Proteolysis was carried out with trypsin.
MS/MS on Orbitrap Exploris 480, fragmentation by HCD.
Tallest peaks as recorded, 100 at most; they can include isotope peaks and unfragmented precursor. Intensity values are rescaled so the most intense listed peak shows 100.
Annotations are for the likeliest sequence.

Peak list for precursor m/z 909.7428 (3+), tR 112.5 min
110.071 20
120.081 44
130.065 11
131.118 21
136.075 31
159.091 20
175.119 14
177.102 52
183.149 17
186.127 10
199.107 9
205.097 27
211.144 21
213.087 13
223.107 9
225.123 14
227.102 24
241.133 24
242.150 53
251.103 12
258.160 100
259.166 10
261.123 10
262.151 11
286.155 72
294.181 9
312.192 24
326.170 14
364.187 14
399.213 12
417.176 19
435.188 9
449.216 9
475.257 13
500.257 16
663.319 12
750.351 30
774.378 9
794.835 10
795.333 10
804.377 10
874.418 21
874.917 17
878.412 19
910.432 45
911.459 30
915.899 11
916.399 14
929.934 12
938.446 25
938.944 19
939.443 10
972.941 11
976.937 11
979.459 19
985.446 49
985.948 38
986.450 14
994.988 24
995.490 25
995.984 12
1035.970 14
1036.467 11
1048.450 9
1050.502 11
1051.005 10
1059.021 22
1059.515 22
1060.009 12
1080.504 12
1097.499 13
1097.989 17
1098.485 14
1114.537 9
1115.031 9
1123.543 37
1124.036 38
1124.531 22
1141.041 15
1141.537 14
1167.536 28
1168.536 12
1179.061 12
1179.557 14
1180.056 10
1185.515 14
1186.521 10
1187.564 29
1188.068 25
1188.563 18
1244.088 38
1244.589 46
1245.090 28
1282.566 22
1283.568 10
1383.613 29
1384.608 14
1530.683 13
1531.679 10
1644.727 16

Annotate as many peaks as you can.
{"804.377": "y_7", "1048.450": "y_9 +ED", "1185.515": "y_10 +H", "794.835": "y_15 2+", "915.899": "y_17 2+ +LE", "1097.499": "y_20 2+ +SYL", "205.097": "b_2 +GF", "435.188": "b_4 +ET", "1035.970": "b_19 2+", "417.176": "b_4-H2O", "177.102": "a_2", "364.187": "int(SYL)", "110.071": "immonium H", "120.081": "immonium F", "136.075": "immonium Y", "795.333": "y_15 2+ isotope", "916.399": "y_17 2+ isotope", "1036.467": "b_19 2+ isotope", "1186.521": "y_10 isotope"}

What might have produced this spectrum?
  GFETVSYLLEGGSMAHEDFC[+57.0215]GHVGK	99%

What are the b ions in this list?
b2, b4 and b19.